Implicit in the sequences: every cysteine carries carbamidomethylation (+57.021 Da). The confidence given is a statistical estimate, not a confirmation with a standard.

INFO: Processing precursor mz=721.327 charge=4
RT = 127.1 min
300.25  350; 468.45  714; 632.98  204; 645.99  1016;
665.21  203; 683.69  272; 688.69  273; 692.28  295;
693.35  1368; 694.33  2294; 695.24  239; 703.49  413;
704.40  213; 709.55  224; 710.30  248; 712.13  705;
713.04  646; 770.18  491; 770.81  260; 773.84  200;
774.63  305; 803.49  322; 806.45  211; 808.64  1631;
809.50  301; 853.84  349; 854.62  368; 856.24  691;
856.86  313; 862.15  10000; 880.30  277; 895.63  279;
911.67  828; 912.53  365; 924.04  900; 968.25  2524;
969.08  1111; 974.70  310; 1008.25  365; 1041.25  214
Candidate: IWCDLDPSHFWTCNDPQGHVEIR
Probability: 99%
Modifications: only the fixed ones
Molecular formula: C127H180N36O38S2
Cleavages seen: 7 of 22
Measured neutral mass: 2881.279 Da
Residues the ladder does not order: D4-D6, P7-F10, W11-D15, P16-Q17, G18-R23
Fragment matches: 300.25 -> b2, 468.45 -> y8++, 693.35 -> y6-NH3, 694.33 -> y17+++, 710.30 -> y6, 803.49 -> b6, 806.45 -> y13++, 808.64 -> y20+++, 862.15 -> y21+++, 924.04 -> y22+++

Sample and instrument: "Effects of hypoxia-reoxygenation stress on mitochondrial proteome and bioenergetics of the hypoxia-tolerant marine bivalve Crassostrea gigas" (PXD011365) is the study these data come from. Sample organism: Magallana gigas. Conditions of this sample: material: gill mitochondria; extract: phosphoprotein-enriched mitochondrial proteins. Protein cleavage by trypsin. The technique used to fragment the peptides was CID. Low-resolution MS/MS; allow 0.5 m/z on fragment masses.